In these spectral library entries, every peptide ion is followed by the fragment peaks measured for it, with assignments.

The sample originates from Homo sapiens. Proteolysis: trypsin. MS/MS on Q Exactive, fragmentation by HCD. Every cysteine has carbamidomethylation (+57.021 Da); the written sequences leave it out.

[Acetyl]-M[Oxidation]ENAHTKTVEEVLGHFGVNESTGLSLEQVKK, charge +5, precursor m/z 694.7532
102.055 ... 22 <imm. E>
110.072 ... 46 <imm. H>
120.081 ... 27 <imm. F>
129.102 ... 63 <y1-H2O>
130.086 ... 12 <y1-NH3>
136.076 ... 13
143.118 ... 46 <int. LG-CO>
147.113 ... 20 <y1>
171.113 ... 11 <int. LG>
173.128 ... 20 <int. TV-CO>
187.144 ... 11
190.053 ... 88 <b1>
201.123 ... 16 <int. TV>
244.093 ... 11 <int. EN>
275.208 ... 20 <y2>
288.203 ... 11
416.250 ... 21 <y7 2+>
501.303 ... 14 <y9 2+>
502.336 ... 14 <y4>
611.986 ... 19
631.378 ... 41 <y5>
682.152 ... 15
682.354 ... 14
682.552 ... 15
718.008 ... 17 <b19 3+>
744.461 ... 36 <y6>
761.024 ... 15 <b20 3+>
784.360 ... 12
794.930 ... 13 <y15 2+>
821.175 ... 15
821.429 ... 15
831.493 ... 100 <y7>
868.476 ... 10
868.962 ... 14
917.475 ... 20
942.463 ... 13
944.578 ... 14 <y8>
1001.598 ... 40 <y9>
1019.492 ... 10 <b18 2+>
1102.646 ... 17 <y10>
Chance of being right: 0.99